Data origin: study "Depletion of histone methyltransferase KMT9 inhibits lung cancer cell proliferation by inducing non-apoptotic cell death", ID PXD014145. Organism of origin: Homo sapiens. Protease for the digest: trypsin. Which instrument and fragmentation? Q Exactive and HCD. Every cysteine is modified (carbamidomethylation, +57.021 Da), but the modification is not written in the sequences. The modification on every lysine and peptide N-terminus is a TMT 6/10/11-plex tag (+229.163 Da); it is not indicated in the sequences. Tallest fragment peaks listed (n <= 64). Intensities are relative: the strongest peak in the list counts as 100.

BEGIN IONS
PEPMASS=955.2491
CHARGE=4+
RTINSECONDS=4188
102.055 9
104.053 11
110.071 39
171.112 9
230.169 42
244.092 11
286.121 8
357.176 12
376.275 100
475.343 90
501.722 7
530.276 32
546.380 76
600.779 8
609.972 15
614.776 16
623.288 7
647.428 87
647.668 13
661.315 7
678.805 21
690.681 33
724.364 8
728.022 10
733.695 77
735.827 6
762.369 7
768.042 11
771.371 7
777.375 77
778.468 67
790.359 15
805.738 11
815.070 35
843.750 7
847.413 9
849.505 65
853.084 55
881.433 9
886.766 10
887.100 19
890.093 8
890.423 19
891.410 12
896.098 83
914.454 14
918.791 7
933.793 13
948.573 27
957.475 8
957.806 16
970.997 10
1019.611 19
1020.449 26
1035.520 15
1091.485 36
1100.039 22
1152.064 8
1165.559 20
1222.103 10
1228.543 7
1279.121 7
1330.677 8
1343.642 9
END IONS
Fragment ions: y1 at 376.28, y2 at 475.34, y4 at 647.43, b19³⁺ at 896.10, b15³⁺ at 733.70, b16³⁺ at 777.38, y3 at 546.38, y5 at 778.47, y6 at 849.51, b18³⁺ at 853.08, cleaved tag at 230.17, H immonium at 110.07, b8 at 1091.49, b17³⁺ at 815.07, b14³⁺ at 690.68, b3 at 530.28, y7 at 948.57, b7 at 1020.45, b15²⁺ at 1100.04, b10²⁺ at 678.81, b16²⁺ at 1165.56, y8 at 1019.61, b9²⁺ at 614.78, b21³⁺ iso1 at 957.81, b14²⁺ at 1035.52, b12³⁺ at 609.97, b5 at 790.36, b12²⁺ at 914.45, b13³⁺ at 647.67, b20³⁺ at 933.79, b6 at 891.41, int. INE at 357.18, M immonium at 104.05, int. QD at 244.09, b13²⁺ at 971.00, b17²⁺ at 1222.10, E immonium at 102.06, b19²⁺ at 1343.64, int. AV at 171.11, b21³⁺ at 957.48, b18²⁺ at 1279.12, b4 at 661.32, b9 at 1228.54, a5 at 762.37, b11²⁺ at 735.83
Proposed peptide: GQDMETEAHQNKLEEMINELAVAMTAVK (prob. 99%)
PTMs: only the fixed ones
Elemental formula: C154[13C]12H276N39[15N]3O53S3
Monoisotopic mass: 3816.9669 Da
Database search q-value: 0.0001
From protein: Transmembrane emp24 domain-containing protein 2 (TMED2, Q15363)
Location: 118-145
Species: Homo sapiens
Measured neutral mass: 3816.967 Da